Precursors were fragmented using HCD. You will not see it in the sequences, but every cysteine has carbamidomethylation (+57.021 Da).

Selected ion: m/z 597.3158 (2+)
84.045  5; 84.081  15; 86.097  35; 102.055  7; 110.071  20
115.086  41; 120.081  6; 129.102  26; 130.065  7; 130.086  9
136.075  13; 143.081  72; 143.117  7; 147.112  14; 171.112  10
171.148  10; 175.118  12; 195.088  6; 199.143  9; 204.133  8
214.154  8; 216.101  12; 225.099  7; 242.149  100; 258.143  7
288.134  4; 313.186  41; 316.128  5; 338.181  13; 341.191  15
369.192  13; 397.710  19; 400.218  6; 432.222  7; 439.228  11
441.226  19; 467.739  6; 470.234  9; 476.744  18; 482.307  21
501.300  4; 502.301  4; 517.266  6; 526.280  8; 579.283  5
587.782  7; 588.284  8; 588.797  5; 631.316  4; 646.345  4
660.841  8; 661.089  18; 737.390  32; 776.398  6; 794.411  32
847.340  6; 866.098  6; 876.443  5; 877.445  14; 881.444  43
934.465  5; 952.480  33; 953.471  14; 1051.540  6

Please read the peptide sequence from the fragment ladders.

The precursor m/z of 597.3158 at charge 2+ translates to a neutral mass of 1192.617 Da.

y series from the C-terminal end, starting value H2O + H+ (19.018):
y1 147.112: +128.094 = K
y2 204.133: +57.021 = G
y3 341.191: +137.058 = H
y4 470.234: +129.043 = E
y ion 737.390: +267.156 = an open gap
y ion 794.411: +57.021 = G
y ion 881.444: +87.033 = S
y ion 952.480: +71.036 = A
y ion 1051.540: +99.060 = V
MH+ - last y ion: 142.08 = perhaps A + A

b ladder from the N-terminus, baseline proton = 1.007:
b ion 143.081: +142.074 = perhaps A + A
b ion 242.149: +99.068 = V
b ion 313.186: +71.037 = A
b ion 400.218: +87.032 = S

The steps fix <142.074>VASG<267.156>EHGK, where a mass stands for residues that they leave open.

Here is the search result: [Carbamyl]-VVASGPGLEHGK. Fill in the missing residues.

142.074 = [Carbamyl]-V (calculated 142.074)
267.156 = PGL (calculated 267.158)
The whole peptide comes to 1192.620 Da, against 1192.617 measured.

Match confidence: confident, 99%
Matched peaks:
m/z 84.045: E-18 immonium
m/z 84.081: K-17 immonium
m/z 86.097: L/I immonium
m/z 102.055: E immonium
m/z 110.071: H immonium
m/z 115.086: a1
m/z 129.102: y1-18
m/z 130.086: y1-17
m/z 143.081: b1
m/z 143.117: int VA-28
m/z 147.112: y1
m/z 171.112: int VA
m/z 195.088: int HG
m/z 204.133: y2
m/z 214.154: a2
m/z 242.149: b2
m/z 258.143: int VAS
m/z 313.186: b3
m/z 341.191: y3
m/z 397.710: y8^2
m/z 400.218: b4
m/z 432.222: y9-18^2
m/z 439.228: b5-18
m/z 441.226: y9^2
m/z 467.739: y10-18^2
m/z 470.234: y4
m/z 476.744: y10^2
m/z 526.280: y11^2
m/z 588.797: prec-17^2
m/z 737.390: y7
m/z 776.398: y8-18
m/z 794.411: y8
m/z 881.444: y9
m/z 934.465: y10-18
m/z 952.480: y10
m/z 1051.540: y11